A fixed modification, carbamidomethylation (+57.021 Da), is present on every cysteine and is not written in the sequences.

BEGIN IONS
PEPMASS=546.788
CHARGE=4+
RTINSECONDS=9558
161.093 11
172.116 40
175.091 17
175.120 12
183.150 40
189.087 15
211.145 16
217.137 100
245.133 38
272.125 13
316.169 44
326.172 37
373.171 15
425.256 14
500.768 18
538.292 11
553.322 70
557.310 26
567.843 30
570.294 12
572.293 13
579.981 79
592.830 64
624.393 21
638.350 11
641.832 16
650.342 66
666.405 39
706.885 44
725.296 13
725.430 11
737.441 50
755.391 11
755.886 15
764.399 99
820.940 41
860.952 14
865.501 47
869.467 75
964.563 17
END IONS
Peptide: MLAMPLDLDALSPEERRAR
Certainty: confident, 99%
Close rivals: n/a
Modifications: none | Chemical formula: C92H158N28O29S2 | Monoisotopic mass: 2183.1191 Da | Share of listed intensity explained: 64% | From protein: Large ribosomal subunit protein mL55 (Mrpl55, Q9CZ83) | Protein's organism: Mus musculus | Measured neutral mass: 2183.123 Da
Peak annotations: y1 (175.120), int PL-CO (183.150), int PL (211.145), a2 (217.137), b2 (245.133), b3 (316.169), int PLD (326.172), y8²⁺ (500.768), y9²⁺ (557.310), y15³⁺ (579.981), y10²⁺ (592.830), y11-NH3²⁺ (641.832), y11²⁺ (650.342), y12²⁺ (706.885), y13-H2O²⁺ (755.391), y13-NH3²⁺ (755.886), y13²⁺ (764.399), y14²⁺ (820.940), y15-NH3²⁺ (860.952), y15²⁺ (869.467)

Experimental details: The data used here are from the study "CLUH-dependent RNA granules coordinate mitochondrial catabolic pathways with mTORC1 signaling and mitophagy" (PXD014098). Sample organism: Mus musculus. Recorded for this sample: material: primary hepatocytes; genotype: liver-specific Cluh knockout. Digestion of the proteins employed trypsin. Instrument = Q Exactive; fragmentation = HCD.